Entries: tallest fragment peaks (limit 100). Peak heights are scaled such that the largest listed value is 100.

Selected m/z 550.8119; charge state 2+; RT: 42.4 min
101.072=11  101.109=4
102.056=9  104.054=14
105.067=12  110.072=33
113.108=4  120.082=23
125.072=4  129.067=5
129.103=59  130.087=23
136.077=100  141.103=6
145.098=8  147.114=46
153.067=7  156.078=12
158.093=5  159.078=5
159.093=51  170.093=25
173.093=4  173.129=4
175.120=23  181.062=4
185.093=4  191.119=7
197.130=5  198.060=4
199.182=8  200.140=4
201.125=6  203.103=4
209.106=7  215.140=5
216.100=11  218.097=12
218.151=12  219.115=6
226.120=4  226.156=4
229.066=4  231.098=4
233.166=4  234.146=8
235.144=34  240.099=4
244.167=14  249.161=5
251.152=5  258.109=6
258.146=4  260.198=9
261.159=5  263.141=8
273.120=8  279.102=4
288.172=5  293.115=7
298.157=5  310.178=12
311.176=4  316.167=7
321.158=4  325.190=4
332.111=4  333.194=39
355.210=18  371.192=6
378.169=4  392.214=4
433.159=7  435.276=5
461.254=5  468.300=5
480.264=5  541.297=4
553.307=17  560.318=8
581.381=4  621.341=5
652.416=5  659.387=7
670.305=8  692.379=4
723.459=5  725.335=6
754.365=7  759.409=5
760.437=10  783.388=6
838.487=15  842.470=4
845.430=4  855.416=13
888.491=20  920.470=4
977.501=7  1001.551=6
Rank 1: VYDAALIHAK 0.99
PTMs: none | Elemental formula: C51H81N13O14 | Theoretical neutral mass: 1099.6026 Da | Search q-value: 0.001 | Organism: Candida albicans | Cleavage: one end was not made by the enzyme
Interpreted peaks: y1 = 147.11; y2 = 218.15; y3 = 355.21; y4 = 468.30; y5 = 581.38; y6 = 652.42; y7 = 723.46; y8 = 838.49; y9 = 1001.55; b2 = 263.14; b3 = 378.17; y1-H2O = 129.10; y1-NH3 = 130.09; y2-H2O = 200.14; y2-NH3 = 201.13; a2 = 235.14; int(DAA) = 258.11; int(DAAL) = 371.19; int(ALIH) = 435.28; K immonium = 101.11; H immonium = 110.07; Y immonium = 136.08

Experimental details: In terms of species, the sample is from Candida albicans. Sample conditions: material: isolated mitochondria; extract: FASP trypsin digest. The protein sample was treated with trypsin for digestion. Spectra were acquired by HCD fragmentation; the instrument was LTQ Orbitrap Elite.